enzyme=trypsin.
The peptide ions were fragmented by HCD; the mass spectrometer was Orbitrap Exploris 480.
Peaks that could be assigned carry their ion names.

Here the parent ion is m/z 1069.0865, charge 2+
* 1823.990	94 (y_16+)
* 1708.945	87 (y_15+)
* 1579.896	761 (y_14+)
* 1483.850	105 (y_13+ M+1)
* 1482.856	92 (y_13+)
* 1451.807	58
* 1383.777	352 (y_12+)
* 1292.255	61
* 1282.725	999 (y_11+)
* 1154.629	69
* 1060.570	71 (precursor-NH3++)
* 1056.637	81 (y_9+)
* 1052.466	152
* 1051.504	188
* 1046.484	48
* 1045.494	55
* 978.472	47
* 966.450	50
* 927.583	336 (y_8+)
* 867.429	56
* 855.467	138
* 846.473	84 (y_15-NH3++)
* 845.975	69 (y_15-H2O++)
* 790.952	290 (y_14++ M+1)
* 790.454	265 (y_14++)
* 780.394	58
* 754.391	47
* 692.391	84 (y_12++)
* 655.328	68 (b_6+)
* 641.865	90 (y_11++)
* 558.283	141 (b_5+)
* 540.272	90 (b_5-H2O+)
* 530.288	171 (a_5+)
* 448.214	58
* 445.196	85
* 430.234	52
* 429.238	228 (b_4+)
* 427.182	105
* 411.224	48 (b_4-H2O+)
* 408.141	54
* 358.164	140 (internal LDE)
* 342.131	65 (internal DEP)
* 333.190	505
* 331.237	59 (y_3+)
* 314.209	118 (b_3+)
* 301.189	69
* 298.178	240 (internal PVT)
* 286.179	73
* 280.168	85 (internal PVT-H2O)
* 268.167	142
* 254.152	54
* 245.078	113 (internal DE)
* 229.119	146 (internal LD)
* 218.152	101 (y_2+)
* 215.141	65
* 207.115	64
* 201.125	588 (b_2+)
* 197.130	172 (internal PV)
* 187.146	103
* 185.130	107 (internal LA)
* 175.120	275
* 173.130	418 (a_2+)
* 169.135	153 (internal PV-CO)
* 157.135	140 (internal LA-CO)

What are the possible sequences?
SLLDEPVTPEEPRPFVLAK
How sure: 99%